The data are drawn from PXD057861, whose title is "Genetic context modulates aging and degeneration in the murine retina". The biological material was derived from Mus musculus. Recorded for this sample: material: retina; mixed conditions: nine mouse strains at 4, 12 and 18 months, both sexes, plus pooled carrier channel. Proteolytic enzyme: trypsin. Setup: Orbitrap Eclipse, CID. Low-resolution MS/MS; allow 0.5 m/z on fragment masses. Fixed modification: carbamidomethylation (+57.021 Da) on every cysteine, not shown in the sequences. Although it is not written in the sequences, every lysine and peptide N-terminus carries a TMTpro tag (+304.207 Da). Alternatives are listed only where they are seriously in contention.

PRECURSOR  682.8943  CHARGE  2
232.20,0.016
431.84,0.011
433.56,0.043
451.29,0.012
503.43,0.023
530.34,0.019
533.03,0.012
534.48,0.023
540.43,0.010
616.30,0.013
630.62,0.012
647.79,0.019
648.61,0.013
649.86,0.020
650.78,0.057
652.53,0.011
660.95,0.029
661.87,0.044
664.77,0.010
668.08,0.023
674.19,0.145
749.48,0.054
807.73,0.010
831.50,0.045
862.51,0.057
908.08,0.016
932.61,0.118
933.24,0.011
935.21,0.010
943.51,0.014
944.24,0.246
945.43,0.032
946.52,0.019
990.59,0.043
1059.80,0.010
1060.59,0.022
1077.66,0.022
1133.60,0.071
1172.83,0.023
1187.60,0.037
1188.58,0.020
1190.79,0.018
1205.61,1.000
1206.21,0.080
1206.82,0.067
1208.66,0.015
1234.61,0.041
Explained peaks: [(503.43, "y4"), (534.48, "b2"), (674.19, "p-H2O²⁺"), (749.48, "b4"), (831.50, "y7"), (862.51, "b5"), (932.61, "y8"), (990.59, "b6"), (1060.59, "b7-NH3"), (1077.66, "b7"), (1172.83, "b8-H2O"), (1190.79, "b8")]
Match: QTSQIQSIR
ID confidence: very high, 99%
PTMs: only the fixed ones | Theoretical neutral mass: 1363.7744 Da | Error: -0.3 ppm | Explained intensity: 22% | Backbone bonds with an ion: 7 of 8 | Measured neutral mass: 1363.774 Da | Termini: one end was not made by the enzyme | Order taken from the database: S3-Q4